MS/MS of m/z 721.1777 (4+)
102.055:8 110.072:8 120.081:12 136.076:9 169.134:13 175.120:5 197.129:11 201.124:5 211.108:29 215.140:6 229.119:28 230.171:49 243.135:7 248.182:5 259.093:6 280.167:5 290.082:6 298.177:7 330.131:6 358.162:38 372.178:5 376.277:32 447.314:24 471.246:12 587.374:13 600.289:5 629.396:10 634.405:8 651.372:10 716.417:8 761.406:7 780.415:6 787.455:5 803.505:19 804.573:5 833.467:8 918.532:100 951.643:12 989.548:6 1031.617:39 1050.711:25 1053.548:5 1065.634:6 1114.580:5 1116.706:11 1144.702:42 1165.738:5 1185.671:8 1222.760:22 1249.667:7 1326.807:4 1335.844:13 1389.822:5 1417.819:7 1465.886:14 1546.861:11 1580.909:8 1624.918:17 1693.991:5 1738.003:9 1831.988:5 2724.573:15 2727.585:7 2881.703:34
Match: (+229.16)-TK(+229.16)DDIIIC(+57.02)EIGDVFK(+229.16)AK(+229.16)
ID confidence: firm
PTMs: a TMT 6/10/11-plex tag on the N-terminus, a TMT 6/10/11-plex tag on K2, carbamidomethylation on C8, a TMT 6/10/11-plex tag on K15 and a TMT 6/10/11-plex tag on K17
Chemical formula: C119[13C]16H225N25[15N]4O36S
Calculated monoisotopic mass: 2880.6806 Da
Error: +0.4 ppm
Intensity explained: 64%
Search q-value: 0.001
From protein: Sorting and assembly machinery component 50 homolog (SAMM50, Q9Y512)
Protein positions: 58-74
Organism: Homo sapiens
Precursor neutral mass: 2880.682 Da
Order not shown by the fragments: T1-D3
Fragment annotation: y1 376.277; y2 447.314; y3 804.573; y4 951.643; y5 1050.711; y6 1165.738; y7 1222.760; y8 1335.844; y10 1624.918; y11 1738.003; b3 803.505; b4 918.532; b5 1031.617; b6 1144.702; b7^2 629.396; b8 1417.819; b9 1546.861; b12 1831.988; a6 1116.706; a8 1389.822; precursor 2881.703; int. DI-CO 201.124; int. EI-CO 215.140; int. DI 229.119; int. EI 243.135; int. C(+57.02)E 290.082; immonium E 102.055; immonium F 120.081; tag ion 230.171

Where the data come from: Species of origin: Homo sapiens. Recorded for this sample: strain: iPSC line with NKX2-1 GFP and SFTPC tdTomato reporters; material: iPSC-derived alveolar epithelial type 2 cells; genotype: doxycycline-inducible KRAS G12D in AAVS1; extract: whole proteome; tmt mix: doxycycline vs vehicle. Cleaved with trypsin. The instrument in this experiment was Q Exactive HF-X. The software merged each recognised isotope cluster into one peak at charge 1.